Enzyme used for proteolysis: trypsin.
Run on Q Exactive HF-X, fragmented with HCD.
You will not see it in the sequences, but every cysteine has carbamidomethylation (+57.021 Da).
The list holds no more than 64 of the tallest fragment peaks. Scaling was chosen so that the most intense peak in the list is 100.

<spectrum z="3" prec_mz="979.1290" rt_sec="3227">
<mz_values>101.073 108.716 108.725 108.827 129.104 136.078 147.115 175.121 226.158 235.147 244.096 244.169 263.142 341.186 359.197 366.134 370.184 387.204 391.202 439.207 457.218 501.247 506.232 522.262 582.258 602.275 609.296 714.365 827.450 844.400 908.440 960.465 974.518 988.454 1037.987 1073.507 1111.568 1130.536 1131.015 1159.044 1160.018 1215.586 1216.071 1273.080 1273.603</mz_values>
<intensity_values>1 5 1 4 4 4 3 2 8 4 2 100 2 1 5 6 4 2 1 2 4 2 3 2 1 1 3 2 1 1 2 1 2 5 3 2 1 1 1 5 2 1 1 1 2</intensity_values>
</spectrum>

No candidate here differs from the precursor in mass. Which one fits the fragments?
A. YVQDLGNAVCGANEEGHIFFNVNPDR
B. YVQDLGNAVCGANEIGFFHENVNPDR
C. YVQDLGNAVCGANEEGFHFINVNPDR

C.

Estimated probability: 0.99
Peaks accounted for: imm Q (101.073) | imm Y (136.078) | y1 (175.121) | a2 (235.147) | b2 (263.142) | y3 (387.204) | b3 (391.202) | y4 (501.247) | b4 (506.232) | y6 (714.365) | y7 (827.450) | y14++ (844.400) | y16++ (908.440) | y8 (974.518) | y17++ (988.454) | y18++ (1037.987) | y19++ (1073.507) | y9 (1111.568) | y20++ (1130.536) | y21++ (1159.044) | b21-NH3++ (1160.018) | y22++ (1215.586) | y23++ (1273.080)